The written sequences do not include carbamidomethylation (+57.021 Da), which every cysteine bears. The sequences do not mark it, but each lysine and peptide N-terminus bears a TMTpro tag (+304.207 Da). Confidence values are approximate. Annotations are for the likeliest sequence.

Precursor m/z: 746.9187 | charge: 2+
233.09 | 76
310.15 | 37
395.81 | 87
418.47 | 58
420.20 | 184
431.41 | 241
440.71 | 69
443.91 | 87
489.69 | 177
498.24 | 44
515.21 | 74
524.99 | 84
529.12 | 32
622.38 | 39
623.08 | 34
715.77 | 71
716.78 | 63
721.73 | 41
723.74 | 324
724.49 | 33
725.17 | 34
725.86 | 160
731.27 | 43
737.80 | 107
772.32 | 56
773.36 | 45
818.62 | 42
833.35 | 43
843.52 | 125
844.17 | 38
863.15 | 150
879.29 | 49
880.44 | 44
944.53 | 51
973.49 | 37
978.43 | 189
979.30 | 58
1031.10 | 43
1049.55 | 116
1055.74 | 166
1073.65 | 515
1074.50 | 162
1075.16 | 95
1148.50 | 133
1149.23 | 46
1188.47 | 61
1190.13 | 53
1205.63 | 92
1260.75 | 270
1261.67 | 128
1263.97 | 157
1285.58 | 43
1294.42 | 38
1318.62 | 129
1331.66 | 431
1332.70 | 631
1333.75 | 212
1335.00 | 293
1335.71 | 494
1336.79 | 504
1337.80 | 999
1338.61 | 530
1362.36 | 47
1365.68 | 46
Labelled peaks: [(515.21, "y5"), (772.32, "y8 +SAV"), (843.52, "y9 +A"), (944.53, "y10 +T"), (1073.65, "y11 +T[Formyl]"), (420.20, "b1 +D"), (879.29, "b6"), (978.43, "b7 +V"), (1049.55, "b8 +A"), (1148.50, "b9 +V"), (1205.63, "b10 +G"), (1318.62, "b11 +L"), (498.24, "y5-NH3"), (622.38, "a3"), (737.80, "precursor-H2O++"), (979.30, "b7 M+1"), (1074.50, "y11 M+1")]
Putative peptide: DT[Formyl]TASAVAVGLR (80%) / DTT[Formyl]ASAVAVGLR (5%)
Source protein: Trifunctional enzyme subunit alpha, mitochondrial (Hadha, Q8BMS1)
Location: 520-531
Precursor neutral mass: 1491.823 Da

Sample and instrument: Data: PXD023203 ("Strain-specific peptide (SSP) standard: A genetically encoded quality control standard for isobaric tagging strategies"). Sample source (organism): Mus musculus. Sample conditions: material: liver; mixed channels: liver from 8 mouse strains (129S1/SvImJ, A/J, C57BL/6J, CAST/EiJ, NOD/ShiLtJ, NZO/HlLtJ, PWK/PhJ, WSB/EiJ). Proteins were digested with trypsin. Fragmentation: CID; instrument: Orbitrap Eclipse. Fragment m/z values are accurate only to about 0.5.